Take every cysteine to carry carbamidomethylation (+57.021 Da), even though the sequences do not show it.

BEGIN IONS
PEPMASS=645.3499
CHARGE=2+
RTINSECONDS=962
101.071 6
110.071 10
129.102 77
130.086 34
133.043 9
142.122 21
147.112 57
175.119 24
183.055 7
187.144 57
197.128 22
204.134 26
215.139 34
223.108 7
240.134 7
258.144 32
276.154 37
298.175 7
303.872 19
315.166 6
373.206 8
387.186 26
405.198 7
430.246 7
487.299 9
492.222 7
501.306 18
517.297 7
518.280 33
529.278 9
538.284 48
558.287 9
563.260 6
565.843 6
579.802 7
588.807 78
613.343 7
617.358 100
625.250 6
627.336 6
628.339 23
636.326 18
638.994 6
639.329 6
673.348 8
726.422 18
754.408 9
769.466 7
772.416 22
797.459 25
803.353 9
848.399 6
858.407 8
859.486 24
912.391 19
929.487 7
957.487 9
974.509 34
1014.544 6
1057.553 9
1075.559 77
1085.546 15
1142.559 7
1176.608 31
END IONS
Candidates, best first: {"ITTDNKVIEEK": "confident, 99%"}
PTMs: none
Calculated mass: 1288.6874 Da
Precursor mass error: -1.7 ppm
Matched intensity: 61%
Species: Homo sapiens
Neutral mass: 1288.685 Da
Stretches of unproven order: N5-K6
Labelled peaks: 147.112 is y1 | 276.154 is y2 | 405.198 is y3 | 518.280 is y4 | 859.486 is y7 | 430.246 is y7(2+) | 974.509 is y8 | 1075.559 is y9 | 538.284 is y9(2+) | 1176.608 is y10 | 588.807 is y10(2+) | 215.139 is b2 | 673.348 is b6 | 772.416 is b7 | 1014.544 is b9 | 129.102 is y1-18 | 130.086 is y1-17 | 258.144 is y2-18 | 387.186 is y3-18 | 957.487 is y8-17 | 1057.553 is y9-18 | 529.278 is y9-18(2+) | 579.802 is y10-18(2+) | 197.128 is b2-18 | 298.175 is b3-18 | 754.408 is b7-18 | 187.144 is a2

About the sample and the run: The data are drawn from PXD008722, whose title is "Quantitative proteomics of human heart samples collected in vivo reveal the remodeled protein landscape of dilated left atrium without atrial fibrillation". This sample is of Homo sapiens origin. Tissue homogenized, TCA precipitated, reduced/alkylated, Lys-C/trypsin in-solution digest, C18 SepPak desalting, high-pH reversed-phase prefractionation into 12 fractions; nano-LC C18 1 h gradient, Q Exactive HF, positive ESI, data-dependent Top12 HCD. Protease for the digest: trypsin. Fragmented using HCD.